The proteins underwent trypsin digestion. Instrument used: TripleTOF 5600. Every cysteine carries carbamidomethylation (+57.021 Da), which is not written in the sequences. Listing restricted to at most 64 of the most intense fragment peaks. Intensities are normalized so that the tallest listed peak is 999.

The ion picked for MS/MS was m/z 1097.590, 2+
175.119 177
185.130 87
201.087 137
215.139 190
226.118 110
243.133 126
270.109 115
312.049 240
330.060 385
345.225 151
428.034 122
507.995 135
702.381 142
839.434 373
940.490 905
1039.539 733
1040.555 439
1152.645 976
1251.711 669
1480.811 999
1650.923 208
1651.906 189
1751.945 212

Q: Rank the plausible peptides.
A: ELAETGITQVIVTHEVEVAR
Probability correct: 0.99

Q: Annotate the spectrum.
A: 175.119 y1+ +R, 345.225 y3+ +VA, 702.381 y6+ +EVE, 839.434 y7+ +H, 940.490 y8+ +T, 1039.539 y9+ +V, 1152.645 y10+ +I, 1251.711 y11+ +V, 1480.811 y13+ +TQ, 1650.923 y15+ +GI, 1751.945 y16+ +T, 243.133 b2+ +EL, 215.139 a2+, 185.130 internal LA, 201.087 internal AE

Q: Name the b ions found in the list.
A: b2.

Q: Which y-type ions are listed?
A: y1, y3, y6, y7, y8, y9, y10, y11, y13, y15 and y16.